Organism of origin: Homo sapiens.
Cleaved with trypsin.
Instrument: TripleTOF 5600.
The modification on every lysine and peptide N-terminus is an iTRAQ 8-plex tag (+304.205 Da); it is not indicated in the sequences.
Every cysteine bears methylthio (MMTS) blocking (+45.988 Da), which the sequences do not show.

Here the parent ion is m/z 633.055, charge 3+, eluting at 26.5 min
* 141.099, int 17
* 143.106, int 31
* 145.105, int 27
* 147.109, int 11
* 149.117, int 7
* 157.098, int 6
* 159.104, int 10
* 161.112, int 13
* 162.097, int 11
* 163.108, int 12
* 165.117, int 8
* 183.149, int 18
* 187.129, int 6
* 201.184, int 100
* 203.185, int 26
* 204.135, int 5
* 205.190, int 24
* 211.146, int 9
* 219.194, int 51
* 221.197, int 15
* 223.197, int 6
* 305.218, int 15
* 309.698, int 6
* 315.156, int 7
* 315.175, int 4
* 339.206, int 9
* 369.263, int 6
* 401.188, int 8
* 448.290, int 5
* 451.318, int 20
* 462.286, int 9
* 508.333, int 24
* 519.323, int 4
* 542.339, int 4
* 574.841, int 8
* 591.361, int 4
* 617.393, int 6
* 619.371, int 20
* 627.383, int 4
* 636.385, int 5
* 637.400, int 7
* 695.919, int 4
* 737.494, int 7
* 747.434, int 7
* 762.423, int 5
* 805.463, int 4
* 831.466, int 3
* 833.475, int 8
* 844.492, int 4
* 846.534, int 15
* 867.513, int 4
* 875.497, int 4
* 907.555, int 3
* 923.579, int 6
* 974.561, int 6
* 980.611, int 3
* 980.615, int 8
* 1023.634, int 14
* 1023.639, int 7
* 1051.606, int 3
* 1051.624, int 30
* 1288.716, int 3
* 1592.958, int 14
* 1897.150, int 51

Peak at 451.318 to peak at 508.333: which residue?
They sit 57.015 apart, and that matches glycine (G) (residue mass 57.021).

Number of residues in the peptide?
10 amino acid residues.

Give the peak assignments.
451.318 [y1] | 508.333 [y2] | 846.534 [y5] | 369.263 [b1(2+)] | 923.579 [b3] | 462.286 [b3(2+)] | 980.611 [b4] | 1051.624 [b5] | 574.841 [b6(2+)] | 619.371 [y3-17] | 1023.639 [a5] | 627.383 [precursor-17(3+)] | 1897.150 [precursor]

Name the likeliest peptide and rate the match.
KGEGAPIQGK
Confidence in the match: high, 99%

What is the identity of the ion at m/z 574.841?
Peak at m/z 574.841, assigned b6(2+): the first 6 residues (KGEGAP), charge 2+.

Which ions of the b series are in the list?
b1, b3, b4, b5 and b6.

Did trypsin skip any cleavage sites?
The count is 1, after K1.

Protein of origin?
Ribosome-binding protein 1 (RRBP1, Q9P2E9), residues 539 to 548.